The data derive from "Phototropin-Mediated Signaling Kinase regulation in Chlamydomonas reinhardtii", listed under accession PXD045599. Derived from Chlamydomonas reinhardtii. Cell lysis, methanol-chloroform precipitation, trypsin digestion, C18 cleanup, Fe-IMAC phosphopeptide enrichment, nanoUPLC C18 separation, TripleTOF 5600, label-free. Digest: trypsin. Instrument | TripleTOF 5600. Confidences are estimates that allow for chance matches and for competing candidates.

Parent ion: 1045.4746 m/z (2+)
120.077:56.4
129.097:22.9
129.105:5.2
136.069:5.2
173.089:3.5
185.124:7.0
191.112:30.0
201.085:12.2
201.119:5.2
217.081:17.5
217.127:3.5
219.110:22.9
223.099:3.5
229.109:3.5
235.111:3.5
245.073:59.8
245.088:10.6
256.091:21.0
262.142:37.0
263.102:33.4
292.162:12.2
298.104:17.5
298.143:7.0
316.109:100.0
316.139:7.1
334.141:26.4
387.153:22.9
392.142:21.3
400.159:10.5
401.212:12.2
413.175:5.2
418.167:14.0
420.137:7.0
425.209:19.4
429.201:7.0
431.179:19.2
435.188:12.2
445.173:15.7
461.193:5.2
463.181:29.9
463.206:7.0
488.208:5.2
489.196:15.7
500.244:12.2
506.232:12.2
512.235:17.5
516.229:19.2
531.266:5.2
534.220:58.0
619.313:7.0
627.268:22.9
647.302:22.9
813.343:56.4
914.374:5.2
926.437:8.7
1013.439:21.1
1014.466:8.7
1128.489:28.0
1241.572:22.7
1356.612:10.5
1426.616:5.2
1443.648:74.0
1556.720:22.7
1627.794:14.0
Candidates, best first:
1. AFDEAISDLDSLGEDSYKD - 99%
PTMs: none; Formula: C89H132N20O38; Monoisotopic mass: 2088.9011 Da; Explained intensity: 34%; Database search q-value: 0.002; Organism: Chlamydomonas reinhardtii; Precursor neutral mass: 2088.935 Da; Cleavage: one end was not made by the enzyme
Peak identities:
120.077:56.4 (n/a)
129.097:22.9 (n/a)
129.105:5.2 (n/a)
136.069:5.2 (n/a)
173.089:3.5 (n/a)
185.124:7.0 (n/a)
191.112:30.0 (n/a)
201.085:12.2 (n/a)
201.119:5.2 (n/a)
217.081:17.5 (n/a)
217.127:3.5 (n/a)
219.110:22.9 (b2+)
223.099:3.5 (n/a)
229.109:3.5 (n/a)
235.111:3.5 (n/a)
245.073:59.8 (n/a)
245.088:10.6 (n/a)
256.091:21.0 (n/a)
262.142:37.0 (y2+)
263.102:33.4 (n/a)
292.162:12.2 (n/a)
298.104:17.5 (n/a)
298.143:7.0 (n/a)
316.109:100.0 (n/a)
316.139:7.1 (n/a)
334.141:26.4 (b3+)
387.153:22.9 (n/a)
392.142:21.3 (n/a)
400.159:10.5 (n/a)
401.212:12.2 (n/a)
413.175:5.2 (n/a)
418.167:14.0 (n/a)
420.137:7.0 (n/a)
425.209:19.4 (y3+)
429.201:7.0 (int. DEAI)
431.179:19.2 (int. SDLD)
435.188:12.2 (a4+)
445.173:15.7 (b4-H2O+)
461.193:5.2 (n/a)
463.181:29.9 (b4+)
463.206:7.0 (n/a)
488.208:5.2 (n/a)
489.196:15.7 (n/a)
500.244:12.2 (n/a)
506.232:12.2 (n/a)
512.235:17.5 (y4+)
516.229:19.2 (n/a)
531.266:5.2 (n/a)
534.220:58.0 (b5+)
619.313:7.0 (a6+)
627.268:22.9 (y5+)
647.302:22.9 (b6+)
813.343:56.4 (n/a)
914.374:5.2 (n/a)
926.437:8.7 (n/a)
1013.439:21.1 (y9+)
1014.466:8.7 (n/a)
1128.489:28.0 (y10+)
1241.572:22.7 (y11+)
1356.612:10.5 (n/a)
1426.616:5.2 (n/a)
1443.648:74.0 (n/a)
1556.720:22.7 (y14+)
1627.794:14.0 (n/a)